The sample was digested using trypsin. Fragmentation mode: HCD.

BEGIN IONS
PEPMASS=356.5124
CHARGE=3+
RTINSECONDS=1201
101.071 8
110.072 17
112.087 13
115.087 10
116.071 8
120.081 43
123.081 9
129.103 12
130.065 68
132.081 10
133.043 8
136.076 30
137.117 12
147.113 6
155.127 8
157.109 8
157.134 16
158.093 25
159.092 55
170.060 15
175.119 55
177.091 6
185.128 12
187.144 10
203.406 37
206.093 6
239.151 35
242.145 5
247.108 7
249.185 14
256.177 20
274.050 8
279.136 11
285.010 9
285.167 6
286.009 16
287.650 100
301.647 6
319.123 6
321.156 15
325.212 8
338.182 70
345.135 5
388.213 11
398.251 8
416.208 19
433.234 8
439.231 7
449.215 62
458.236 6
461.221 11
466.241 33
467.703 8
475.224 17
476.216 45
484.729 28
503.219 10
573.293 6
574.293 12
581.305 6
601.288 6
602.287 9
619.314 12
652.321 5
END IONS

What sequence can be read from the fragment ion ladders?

Neutral mass 1066.515 Da (precursor m/z 356.5124, 3+).

Stepping through the y ions from the C-terminus, beginning from water plus a proton (19.018):
y1 175.119: +156.101 = R
y2 338.182: +163.063 = Y
y3 466.241: +128.059 = Q
y4 652.321: +186.080 = W
MH+ minus the last y ion: 415.20 = an unassigned stretch

b ions in order from the N-terminus, measured from a proton (1.007):
b2 256.177: +255.170 = a gap that may be R + V (this step gives no order)
b3 416.208: +160.031 = C(+57.02)
b4 602.287: +186.079 = W
Whole peptide (MH+, less water) minus the last b ion: 447.23 = an unassigned stretch

From these steps alone: [255.170 Da]C(cam)WQYR.

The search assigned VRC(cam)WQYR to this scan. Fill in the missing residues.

255.170 Da is VR, whose residues add up to 255.170.
Calculated mass 1066.513 Da; observed 1066.515 Da.

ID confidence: near certain, 99%
Fragment matches: 101.071 is immonium Q, 112.087 is immonium R-NH3, 133.043 is immonium C(cam), 136.076 is immonium Y, 157.109 is y1-H2O, 158.093 is y1-NH3, 159.092 is immonium W, 175.119 is y1, 239.151 is b2-NH3, 256.177 is b2, 301.647 is b4²⁺, 321.156 is y2-NH3, 338.182 is y2, 388.213 is a3, 416.208 is b3, 449.215 is y3-NH3, 466.241 is y3, 476.216 is y6-NH3²⁺, 484.729 is y6²⁺, 503.219 is RC(cam)W internal, 574.293 is a4, 602.287 is b4, 652.321 is y4